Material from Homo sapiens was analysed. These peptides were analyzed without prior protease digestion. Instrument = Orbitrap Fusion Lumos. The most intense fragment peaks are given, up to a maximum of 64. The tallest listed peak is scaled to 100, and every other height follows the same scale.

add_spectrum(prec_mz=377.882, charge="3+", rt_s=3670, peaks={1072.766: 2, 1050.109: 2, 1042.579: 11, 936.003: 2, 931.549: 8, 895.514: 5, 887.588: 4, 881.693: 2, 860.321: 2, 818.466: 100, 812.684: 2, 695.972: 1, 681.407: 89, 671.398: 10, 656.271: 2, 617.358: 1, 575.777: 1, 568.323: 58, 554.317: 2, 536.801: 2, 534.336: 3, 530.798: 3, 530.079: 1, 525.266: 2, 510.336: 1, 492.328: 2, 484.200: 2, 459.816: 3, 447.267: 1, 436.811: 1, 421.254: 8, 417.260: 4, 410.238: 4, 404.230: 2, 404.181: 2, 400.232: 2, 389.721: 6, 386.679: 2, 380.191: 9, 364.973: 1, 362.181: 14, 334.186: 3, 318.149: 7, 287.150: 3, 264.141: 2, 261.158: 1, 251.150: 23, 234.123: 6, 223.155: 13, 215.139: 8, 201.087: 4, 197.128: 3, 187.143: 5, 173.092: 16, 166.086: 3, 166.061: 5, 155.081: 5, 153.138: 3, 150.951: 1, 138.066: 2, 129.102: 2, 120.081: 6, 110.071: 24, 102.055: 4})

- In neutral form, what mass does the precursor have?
  1130.624 Da, i.e. (m/z − 1.00728) × 3.

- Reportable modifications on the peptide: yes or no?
  None.

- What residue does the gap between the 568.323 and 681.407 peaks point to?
  That is a gap of 113.084, so it matches leucine or isoleucine (L/I) (residue mass 113.084).

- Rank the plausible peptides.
  AELHIFRVF (prob. 99%)

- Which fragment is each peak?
  166.086 y1+, 421.254 y3+, 568.323 y4+, 681.407 y5+, 818.466 y6+, 931.549 y7+, 530.798 y8++, 201.087 b2+, 404.230 y3-NH3+, 1042.579 y8-H2O+, 173.092 a2+, 223.155 internal LH-CO, 251.150 internal LH, 261.158 internal IF, 362.181 internal ELH-H2O, 380.191 internal ELH, 417.260 internal IFR, 554.317 internal HIFR, 102.055 immonium E, 110.071 immonium H, 120.081 immonium F

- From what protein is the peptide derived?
  Membrane-bound transcription factor site-1 protease (MBTPS1, Q14703), residues 270 to 278.